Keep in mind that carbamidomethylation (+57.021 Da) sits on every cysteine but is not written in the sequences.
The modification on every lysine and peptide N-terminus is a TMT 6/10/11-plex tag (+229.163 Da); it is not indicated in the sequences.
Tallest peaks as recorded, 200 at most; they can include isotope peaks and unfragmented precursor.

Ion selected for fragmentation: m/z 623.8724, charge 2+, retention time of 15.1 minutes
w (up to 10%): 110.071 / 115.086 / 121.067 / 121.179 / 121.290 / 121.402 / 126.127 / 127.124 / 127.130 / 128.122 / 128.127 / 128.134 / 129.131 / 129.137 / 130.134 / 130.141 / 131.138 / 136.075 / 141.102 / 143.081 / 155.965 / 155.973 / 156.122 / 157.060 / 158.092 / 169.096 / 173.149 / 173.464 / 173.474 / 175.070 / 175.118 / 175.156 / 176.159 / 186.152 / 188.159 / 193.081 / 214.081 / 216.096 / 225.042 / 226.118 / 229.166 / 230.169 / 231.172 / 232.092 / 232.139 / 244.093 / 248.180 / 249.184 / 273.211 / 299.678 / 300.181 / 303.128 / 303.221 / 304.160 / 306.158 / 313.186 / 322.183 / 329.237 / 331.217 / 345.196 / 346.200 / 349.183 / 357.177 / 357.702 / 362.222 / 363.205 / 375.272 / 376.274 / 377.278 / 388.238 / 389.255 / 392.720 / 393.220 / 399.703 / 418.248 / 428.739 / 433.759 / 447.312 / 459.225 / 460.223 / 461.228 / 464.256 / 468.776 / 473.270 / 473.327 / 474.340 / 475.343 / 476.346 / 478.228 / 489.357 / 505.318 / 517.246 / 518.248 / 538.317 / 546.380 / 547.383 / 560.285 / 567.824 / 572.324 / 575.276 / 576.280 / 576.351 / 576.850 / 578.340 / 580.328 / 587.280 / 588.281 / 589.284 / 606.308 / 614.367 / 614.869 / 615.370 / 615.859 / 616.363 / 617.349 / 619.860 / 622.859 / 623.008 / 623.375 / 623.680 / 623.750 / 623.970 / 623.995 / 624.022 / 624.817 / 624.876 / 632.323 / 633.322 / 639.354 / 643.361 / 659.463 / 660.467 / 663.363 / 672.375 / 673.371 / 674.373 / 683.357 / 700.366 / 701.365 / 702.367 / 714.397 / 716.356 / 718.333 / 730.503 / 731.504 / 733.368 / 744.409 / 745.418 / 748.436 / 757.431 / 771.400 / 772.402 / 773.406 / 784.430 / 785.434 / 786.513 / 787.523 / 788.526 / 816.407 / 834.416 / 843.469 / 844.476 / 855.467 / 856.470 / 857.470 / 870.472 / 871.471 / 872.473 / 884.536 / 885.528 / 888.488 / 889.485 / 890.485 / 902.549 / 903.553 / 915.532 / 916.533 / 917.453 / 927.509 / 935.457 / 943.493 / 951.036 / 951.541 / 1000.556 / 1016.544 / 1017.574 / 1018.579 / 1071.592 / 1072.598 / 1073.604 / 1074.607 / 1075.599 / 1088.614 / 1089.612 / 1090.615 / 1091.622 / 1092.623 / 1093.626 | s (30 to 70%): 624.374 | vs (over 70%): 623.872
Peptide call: DDGAIAVK, confident, 99%
Modified residues: only the fixed ones
Monoisotopic mass: 1245.7334 Da
Mass error: -2.6 ppm
Matched intensity: 57%
Cleavages seen: 7 of 7
Protein match: GTP-binding protein (CTHT_0024310, G0S5C4)
Protein positions: 47-54
Protein's organism: Chaetomium thermophilum
Order not shown by the fragments: none
Interpreted peaks: prec^2 (623.87), reporter ion (128.13), whole tag (230.17), b2 (460.22), reporter ion (128.13), y1 (376.27), b6 (772.40), reporter ion (129.13), y6 (787.52), reporter ion (129.14), reporter ion (127.12), reporter ion (127.13), y3 (546.38), b5 (701.37), reporter ion (126.13), reporter ion (131.14), reporter ion (130.14), b7 (871.47), b4 (588.28), y2 (475.34), y7 (902.55), prec-H2O^2 (614.87), y4 (659.46), b1 (345.20), y6 13C (788.53), b6 13C (773.41), a4 (560.29), b7 13C (872.47), a5 (673.37), b5 13C (702.37), prec-H2O^2 13C (615.37), b3 (517.25), b2 13C (461.23), y3 13C (547.38), y7 13C (903.55), y1 13C (377.28), b4 13C (589.28), y5 (730.50), whole tag 13C (231.17), reporter ion (130.13), y4 13C (660.47), y2 13C (476.35), y7-H2O (884.54), a6 (744.41), int. DGA (244.09), y5 13C (731.50), b3 13C (518.25), reporter ion (128.12), int. DGAI (357.18), b1 13C (346.20), y7-NH3 (885.53), a5 13C (674.37), int. GAIA (313.19), b5-H2O (683.36)
Likely also present: AEAAAAAAAAGSS/2 at m/z 624.32, with y2 (193.08), b4 (572.32), b5 (643.36), b6 (714.40), b7 (785.43), b8 (856.47), b9 (927.51)

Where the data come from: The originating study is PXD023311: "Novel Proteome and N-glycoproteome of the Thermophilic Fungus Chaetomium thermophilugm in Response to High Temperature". The sample was obtained from Thermochaetoides thermophila. Recorded for this sample: strain: CGMCC 3.17990; material: mycelium; medium: CCM medium; time: 3 days growth; temperature: 30, 50 and 55 °C mixed in one TMT set; fraction: 9. Cleaved with trypsin. The fragmentation method was HCD, and the measurements were made on Q Exactive Plus.